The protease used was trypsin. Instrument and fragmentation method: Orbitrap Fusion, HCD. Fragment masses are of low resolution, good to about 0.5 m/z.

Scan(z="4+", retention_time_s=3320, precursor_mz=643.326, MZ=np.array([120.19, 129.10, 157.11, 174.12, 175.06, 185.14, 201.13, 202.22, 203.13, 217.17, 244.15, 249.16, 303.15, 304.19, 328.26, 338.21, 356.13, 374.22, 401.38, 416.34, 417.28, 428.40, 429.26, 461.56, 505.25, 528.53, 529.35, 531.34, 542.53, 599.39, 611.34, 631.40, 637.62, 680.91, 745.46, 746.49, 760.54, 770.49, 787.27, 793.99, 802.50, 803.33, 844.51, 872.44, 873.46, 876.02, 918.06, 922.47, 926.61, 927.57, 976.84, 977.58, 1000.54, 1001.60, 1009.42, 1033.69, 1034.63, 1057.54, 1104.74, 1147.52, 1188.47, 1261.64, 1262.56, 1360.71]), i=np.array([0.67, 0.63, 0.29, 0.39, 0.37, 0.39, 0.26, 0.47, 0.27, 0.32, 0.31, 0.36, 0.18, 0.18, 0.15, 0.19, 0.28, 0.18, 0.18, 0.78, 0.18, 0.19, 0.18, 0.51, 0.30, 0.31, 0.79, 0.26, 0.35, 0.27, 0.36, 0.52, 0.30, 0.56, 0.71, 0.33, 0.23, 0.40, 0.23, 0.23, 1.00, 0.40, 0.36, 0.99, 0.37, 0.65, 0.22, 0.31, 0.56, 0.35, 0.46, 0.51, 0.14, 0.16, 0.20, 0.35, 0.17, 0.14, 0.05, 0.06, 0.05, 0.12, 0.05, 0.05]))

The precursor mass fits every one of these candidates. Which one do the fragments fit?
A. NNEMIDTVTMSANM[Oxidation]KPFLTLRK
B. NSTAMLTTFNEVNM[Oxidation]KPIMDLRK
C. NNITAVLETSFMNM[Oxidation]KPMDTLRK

B (NSTAMLTTFNEVNM[Oxidation]KPIMDLRK). Matched b and y ions per candidate: 3 for A, 19 for B and 4 for C.

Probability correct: 0.95
Interpreted peaks: y13++ = 802.50, y7 = 872.44, y3 = 416.34, y12++ = 745.46, Imm-F = 120.19, y14++ = 876.02, y1-H2O = 129.10, y15++ = 926.61, y11++ = 680.91, y10++ = 631.40, b2 = 202.22, y16++ = 976.84, a2 = 174.12, y7 isotope = 873.46, y17++ = 1033.69, b5 = 505.25, b4-H2O = 356.13, y4 = 531.34, b4 = 374.22, y3 isotope = 417.28, y2 or b3 = 303.15, y8 = 1000.54, y10 = 1261.64, y9 = 1147.52, y11 = 1360.71, y10 isotope = 1262.56